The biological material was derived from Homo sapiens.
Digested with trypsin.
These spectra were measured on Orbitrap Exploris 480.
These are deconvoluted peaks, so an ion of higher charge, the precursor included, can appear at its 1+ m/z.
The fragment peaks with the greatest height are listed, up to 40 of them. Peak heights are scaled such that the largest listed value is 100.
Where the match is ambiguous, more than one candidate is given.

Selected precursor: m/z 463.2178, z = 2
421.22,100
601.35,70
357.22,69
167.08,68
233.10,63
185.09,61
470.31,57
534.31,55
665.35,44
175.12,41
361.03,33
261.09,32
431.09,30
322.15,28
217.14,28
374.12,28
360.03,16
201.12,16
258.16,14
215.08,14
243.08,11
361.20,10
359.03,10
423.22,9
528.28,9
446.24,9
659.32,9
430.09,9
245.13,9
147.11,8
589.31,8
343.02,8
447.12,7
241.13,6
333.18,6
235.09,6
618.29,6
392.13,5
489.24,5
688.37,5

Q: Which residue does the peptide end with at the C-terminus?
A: R (arginine).

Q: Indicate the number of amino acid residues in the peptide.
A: Residues: 7.

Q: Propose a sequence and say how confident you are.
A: EMMIVM(ox)R - high, 99%

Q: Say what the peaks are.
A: 175.12 [y1], 217.14 [internal MI-CO], 233.10 [a2], 243.08 [b2-H2O], 245.13 [internal MI], 258.16 [y2-CH4SO], 261.09 [b2], 322.15 [y2], 333.18 [y5++], 357.22 [y3-CH4SO], 374.12 [b3-H2O], 392.13 [b3], 421.22 [y3], 470.31 [y4-CH4SO], 534.31 [y4], 601.35 [y5-CH4SO], 665.35 [y5]

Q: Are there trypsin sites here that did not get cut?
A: No.

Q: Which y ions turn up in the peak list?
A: y1, y2, y3, y4 and y5.